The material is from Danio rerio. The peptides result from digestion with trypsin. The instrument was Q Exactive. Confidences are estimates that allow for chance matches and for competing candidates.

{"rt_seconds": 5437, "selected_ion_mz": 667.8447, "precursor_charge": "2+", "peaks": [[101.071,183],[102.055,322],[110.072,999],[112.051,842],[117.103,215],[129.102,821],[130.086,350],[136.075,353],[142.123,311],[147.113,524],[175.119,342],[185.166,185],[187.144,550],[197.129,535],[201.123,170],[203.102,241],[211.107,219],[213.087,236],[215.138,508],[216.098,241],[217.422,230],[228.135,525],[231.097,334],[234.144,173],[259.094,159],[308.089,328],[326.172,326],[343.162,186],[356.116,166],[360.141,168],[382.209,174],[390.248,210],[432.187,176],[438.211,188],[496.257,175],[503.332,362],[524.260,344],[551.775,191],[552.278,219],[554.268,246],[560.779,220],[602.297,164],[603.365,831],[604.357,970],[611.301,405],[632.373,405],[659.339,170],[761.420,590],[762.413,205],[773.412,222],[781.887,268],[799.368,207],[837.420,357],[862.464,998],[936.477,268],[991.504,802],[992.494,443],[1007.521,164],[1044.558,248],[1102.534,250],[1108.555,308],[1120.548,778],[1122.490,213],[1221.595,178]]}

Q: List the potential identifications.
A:
  LTEETEELRSK, very high, 99%

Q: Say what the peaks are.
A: y1 = 147.11 | y2 = 234.14 | y3 = 390.25 | y4 = 503.33 | y5 = 632.37 | y6 = 761.42 | y7 = 862.46 | y8 = 991.50 | y8²⁺ = 496.26 | y9 = 1120.55 | y9²⁺ = 560.78 | y10 = 1221.60 | y10²⁺ = 611.30 | b2 = 215.14 | y1-H2O = 129.10 | y1-NH3 = 130.09 | y9-H2O = 1102.53 | y9-H2O²⁺ = 551.78 | y10-H2O²⁺ = 602.30 | b2-H2O = 197.13 | b3-H2O = 326.17 | a2 = 187.14 | internal-TEE = 360.14 | immonium E = 102.06 | y9-H2O²⁺ M+1 = 552.28

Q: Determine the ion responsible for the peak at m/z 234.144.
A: m/z: 234.144 | Ion: y2 | Description: the last 2 residues (SK), charge 1+

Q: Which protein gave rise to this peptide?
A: Titin isoform X1 (ttn.1, A0AC58GHJ4), residues 1418 to 1428.

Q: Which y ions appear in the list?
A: y1, y2, y3, y4, y5, y6, y7, y8, y9 and y10.